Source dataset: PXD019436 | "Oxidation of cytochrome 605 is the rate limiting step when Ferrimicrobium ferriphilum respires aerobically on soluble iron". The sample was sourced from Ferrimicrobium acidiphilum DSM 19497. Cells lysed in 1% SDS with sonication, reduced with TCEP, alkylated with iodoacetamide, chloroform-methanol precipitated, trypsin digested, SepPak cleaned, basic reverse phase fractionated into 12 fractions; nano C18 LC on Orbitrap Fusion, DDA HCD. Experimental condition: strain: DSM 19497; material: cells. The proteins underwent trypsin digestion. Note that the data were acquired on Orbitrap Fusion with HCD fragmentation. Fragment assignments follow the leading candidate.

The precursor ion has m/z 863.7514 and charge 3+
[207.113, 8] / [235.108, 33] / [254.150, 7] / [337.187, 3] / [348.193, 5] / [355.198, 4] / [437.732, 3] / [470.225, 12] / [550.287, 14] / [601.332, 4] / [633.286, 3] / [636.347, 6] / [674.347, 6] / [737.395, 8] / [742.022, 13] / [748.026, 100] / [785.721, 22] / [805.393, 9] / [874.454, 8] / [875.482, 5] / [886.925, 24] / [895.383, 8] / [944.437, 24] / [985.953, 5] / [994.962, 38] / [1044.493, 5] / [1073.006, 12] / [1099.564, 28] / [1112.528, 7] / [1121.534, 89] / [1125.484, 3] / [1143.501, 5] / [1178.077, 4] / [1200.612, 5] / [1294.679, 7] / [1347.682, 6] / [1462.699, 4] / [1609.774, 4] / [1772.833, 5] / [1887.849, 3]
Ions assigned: a2 = 207.11 | b2 = 235.11 | int(PGV) = 254.15 | b3 = 348.19 | int(PGVT) = 355.20 | y8²⁺ = 437.73 | int(PGVTN[+0.9840]) = 470.23 | y10²⁺ = 550.29 | b6 = 601.33 | int(PGVTN[+0.9840]Y) = 633.29 | y6 = 636.35 | y12²⁺ = 674.35 | y7 = 737.40 | y20³⁺ = 748.03 | y21³⁺ = 785.72 | y14²⁺ = 805.39 | y8 = 874.45 | y15²⁺ = 886.93 | y16²⁺ = 944.44 | y17-H2O²⁺ = 985.95 | y17²⁺ = 994.96 | y18²⁺ = 1044.49 | y19²⁺ = 1073.01 | y10 = 1099.56 | y20-H2O²⁺ = 1112.53 | y20²⁺ = 1121.53 | y21²⁺ = 1178.08 | y11 = 1200.61 | y12 = 1347.68 | y13 = 1462.70 | y14 = 1609.77 | y15 = 1772.83
Assignment: YALPGVTN[+0.9840]YFDFTPQHTASFVGR
Confidence: firm, 99%
Modifications: deamidation on N8 | Chemical formula: C121H169N29O35 | Calculated monoisotopic mass: 2588.2336 Da | Error: -0.5 ppm | Bonds covered: 15 of 22 | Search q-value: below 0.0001 | Protein: Cytochrome c oxidase subunit 2 (ctaC1, A0A0D8FYN9) | Residues: 202-224 | Organism: Ferrimicrobium acidiphilum